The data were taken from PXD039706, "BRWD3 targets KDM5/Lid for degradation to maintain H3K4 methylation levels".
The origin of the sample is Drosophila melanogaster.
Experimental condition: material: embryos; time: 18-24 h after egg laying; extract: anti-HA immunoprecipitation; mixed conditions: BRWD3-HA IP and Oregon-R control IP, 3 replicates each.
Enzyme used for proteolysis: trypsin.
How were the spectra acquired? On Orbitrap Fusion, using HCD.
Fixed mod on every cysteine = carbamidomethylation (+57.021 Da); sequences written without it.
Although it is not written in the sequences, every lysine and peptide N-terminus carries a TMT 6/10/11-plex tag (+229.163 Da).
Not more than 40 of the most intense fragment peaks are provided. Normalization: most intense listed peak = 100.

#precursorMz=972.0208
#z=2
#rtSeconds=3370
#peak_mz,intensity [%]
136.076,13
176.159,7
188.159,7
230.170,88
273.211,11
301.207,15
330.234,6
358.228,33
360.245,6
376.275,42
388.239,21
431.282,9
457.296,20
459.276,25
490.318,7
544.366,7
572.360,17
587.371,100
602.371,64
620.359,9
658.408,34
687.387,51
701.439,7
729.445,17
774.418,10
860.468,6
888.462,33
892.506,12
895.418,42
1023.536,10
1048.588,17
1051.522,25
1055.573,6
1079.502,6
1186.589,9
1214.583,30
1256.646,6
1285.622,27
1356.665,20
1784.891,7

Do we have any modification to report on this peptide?
Negative.

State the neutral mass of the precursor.
The neutral mass is 1942.027 Da, from (m/z − 1.00728) × 2.

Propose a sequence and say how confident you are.
  ASALDSNYYAAPNK (prob. 99%)

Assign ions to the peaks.
Imm-Y 136.08
whole tag 230.17
a1 273.21
b1 301.21
a2 360.25
y1 376.28
b2 388.24
a3 431.28
b3 459.28
y2 490.32
a4 544.37
b4 572.36
y3 587.37
y4 658.41
b5 687.39
y5 729.45
b6 774.42
a7 860.47
b7 888.46
y6 892.51
a8 1023.54
b8 1051.52
y7 1055.57
a9 1186.59
b9 1214.58
y9 1256.65
b10 1285.62
b11 1356.67